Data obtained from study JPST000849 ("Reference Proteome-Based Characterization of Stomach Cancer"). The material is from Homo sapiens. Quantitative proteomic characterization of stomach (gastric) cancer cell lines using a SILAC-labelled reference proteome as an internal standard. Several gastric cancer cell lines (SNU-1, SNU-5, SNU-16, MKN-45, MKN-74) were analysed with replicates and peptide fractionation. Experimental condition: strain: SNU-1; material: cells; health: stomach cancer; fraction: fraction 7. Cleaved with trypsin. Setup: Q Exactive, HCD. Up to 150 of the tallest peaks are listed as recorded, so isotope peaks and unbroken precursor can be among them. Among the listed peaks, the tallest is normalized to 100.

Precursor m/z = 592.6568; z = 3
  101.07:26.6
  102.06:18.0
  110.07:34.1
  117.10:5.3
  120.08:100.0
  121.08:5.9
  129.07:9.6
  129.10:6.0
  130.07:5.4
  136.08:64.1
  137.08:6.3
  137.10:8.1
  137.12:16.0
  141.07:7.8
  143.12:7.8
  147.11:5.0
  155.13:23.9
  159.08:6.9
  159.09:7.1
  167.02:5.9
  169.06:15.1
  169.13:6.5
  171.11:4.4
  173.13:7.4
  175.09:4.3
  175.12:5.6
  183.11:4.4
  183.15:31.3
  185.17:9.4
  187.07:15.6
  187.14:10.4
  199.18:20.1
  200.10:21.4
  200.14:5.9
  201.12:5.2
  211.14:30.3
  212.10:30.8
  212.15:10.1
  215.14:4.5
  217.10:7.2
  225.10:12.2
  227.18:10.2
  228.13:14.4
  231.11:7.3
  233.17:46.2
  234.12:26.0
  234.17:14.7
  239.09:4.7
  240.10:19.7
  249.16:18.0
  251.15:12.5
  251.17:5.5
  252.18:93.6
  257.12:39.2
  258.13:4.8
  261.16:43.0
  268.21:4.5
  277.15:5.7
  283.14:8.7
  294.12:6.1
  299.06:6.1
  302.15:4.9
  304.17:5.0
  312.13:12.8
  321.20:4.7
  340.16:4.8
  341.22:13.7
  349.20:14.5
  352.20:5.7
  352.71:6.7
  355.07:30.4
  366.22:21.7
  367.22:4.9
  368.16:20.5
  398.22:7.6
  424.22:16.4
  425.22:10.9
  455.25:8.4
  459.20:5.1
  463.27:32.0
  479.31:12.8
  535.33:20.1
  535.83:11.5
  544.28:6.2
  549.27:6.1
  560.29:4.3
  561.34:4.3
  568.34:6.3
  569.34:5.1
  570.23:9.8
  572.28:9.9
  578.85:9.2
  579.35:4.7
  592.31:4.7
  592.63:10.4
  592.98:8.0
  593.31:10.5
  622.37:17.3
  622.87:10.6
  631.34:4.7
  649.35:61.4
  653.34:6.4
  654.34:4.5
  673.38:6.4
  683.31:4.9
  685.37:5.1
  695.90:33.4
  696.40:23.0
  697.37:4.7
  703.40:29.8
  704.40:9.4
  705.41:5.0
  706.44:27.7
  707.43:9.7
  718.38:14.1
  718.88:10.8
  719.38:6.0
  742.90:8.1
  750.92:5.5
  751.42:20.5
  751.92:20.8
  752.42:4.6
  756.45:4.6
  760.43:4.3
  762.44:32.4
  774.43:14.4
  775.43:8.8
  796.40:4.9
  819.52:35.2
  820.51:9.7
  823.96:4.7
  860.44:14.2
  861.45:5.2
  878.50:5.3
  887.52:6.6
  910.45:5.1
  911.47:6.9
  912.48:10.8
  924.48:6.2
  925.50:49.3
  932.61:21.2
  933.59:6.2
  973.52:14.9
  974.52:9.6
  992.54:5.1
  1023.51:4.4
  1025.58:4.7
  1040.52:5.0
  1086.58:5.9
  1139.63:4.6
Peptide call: EGAQFSSHLINLLNPK[+8.0142]
Confidence: 99%
Other possibilities: none close
Mods: a heavy SILAC label on K16
Chemical formula: C73[13C]6H126N20[15N]2O24
Error: +1.6 ppm
Matched intensity: 40%
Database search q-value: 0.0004
Species: Homo sapiens
Neutral mass: 1774.949 Da
Annotated peaks: Imm-Q at 101.07, a1 at 102.06, Imm-H at 110.07, Imm-F at 120.08, Imm-F+i at 121.08, y1-H2O at 137.12, y1 at 155.13, a2 at 159.08, b2-H2O at 169.06, b2 at 187.07, y2-H2O at 234.17, b3-H2O at 240.10, y2 at 252.18, int. GAQ at 257.12, int. GAQ+i at 258.13, int. SSH-H2O at 294.12, int. SSH at 312.13, int. LIN at 341.22, y3-NH3 at 349.20, y3 at 366.22, y3+i at 367.22, b4-H2O at 368.16, int. SSHL at 425.22, int. FSSH at 459.20, y4 at 479.31, y9^2 at 535.33, y9^2+i at 535.83, y10^2 at 578.85, y10^2+i at 579.35, y11^2 at 622.37, y11^2+i at 622.87, y12^2 at 695.90, y12^2+i at 696.40, y6 at 706.44, y13-H2O^2 at 750.92, y13-NH3^2 at 751.42, y13-NH3^2+i at 751.92, y13-NH3^2+2i at 752.42, y7 at 819.52, y15^2 at 823.96, y8 at 932.61